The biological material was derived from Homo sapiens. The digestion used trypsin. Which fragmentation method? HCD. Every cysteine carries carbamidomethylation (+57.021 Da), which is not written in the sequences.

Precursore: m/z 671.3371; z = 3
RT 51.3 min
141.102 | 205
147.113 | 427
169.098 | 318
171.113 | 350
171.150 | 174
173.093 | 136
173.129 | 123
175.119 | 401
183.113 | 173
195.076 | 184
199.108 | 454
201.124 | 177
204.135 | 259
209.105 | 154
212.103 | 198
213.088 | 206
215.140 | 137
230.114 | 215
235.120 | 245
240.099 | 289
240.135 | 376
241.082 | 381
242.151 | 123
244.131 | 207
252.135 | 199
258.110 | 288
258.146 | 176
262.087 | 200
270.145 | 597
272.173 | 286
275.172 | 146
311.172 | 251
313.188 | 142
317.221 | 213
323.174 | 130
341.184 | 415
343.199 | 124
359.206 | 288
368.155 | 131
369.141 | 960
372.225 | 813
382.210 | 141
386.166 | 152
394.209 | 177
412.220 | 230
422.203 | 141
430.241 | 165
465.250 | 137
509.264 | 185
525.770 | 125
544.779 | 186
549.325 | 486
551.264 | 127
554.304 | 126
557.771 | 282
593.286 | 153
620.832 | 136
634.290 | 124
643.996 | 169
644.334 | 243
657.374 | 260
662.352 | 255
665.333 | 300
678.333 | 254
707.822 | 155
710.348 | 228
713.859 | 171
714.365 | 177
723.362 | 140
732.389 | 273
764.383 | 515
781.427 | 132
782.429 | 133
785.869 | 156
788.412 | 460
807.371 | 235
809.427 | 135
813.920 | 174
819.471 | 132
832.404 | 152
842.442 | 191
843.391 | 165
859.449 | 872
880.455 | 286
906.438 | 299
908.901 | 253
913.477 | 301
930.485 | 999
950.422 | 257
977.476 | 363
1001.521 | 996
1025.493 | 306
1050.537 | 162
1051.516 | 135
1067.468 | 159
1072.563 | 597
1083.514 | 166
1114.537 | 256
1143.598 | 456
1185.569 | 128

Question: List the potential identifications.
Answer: QEQVTAAVAHAVEQQM[+15.9949]QK
P(correct): 99%

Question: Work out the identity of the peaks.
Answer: 147.113 y_1, 275.172 y_2, 422.203 y_3, 678.333 y_5, 807.371 y_6, 906.438 y_7, 977.476 y_8, 1114.537 y_9, 557.771 y_9²⁺, 1185.569 y_10, 593.286 y_10²⁺, 713.859 y_13²⁺, 764.383 y_14²⁺, 813.920 y_15²⁺, 258.110 b_2, 386.166 b_3, 258.146 y_2-NH3, 842.442 y_7-CH4SO, 913.477 y_8-CH4SO, 1050.537 y_9-CH4SO, 525.770 y_9-CH4SO²⁺, 732.389 y_14-CH4SO²⁺, 240.099 b_2-H2O, 241.082 b_2-NH3, 368.155 b_3-H2O, 369.141 b_3-NH3, 710.348 b_7-H2O, 809.427 b_8-H2O, 880.455 b_9-H2O, 509.264 b_10-H2O²⁺, 544.779 b_11-H2O²⁺, 723.362 b_14-NH3²⁺, 230.114 a_2, 665.333 precursor-H2O³⁺, 242.151 AAV internal, 244.131 TAA internal, 313.188 AAVA internal, 343.199 VTAA internal, 714.365 y_13²⁺ M+1
Probable second peptide in the scan: TPAAAAAMNLASPR, charge 2, m/z 671.35; its peaks: 175.119 y_1, 199.108 b_2, 270.145 b_3, 272.173 y_2, 341.184 b_4, 359.206 y_3, 412.220 b_5, 430.241 y_4, 657.374 y_6, 788.412 y_7, 859.449 y_8, 930.485 y_9, 1001.521 y_10, 1072.563 y_11, 1143.598 y_12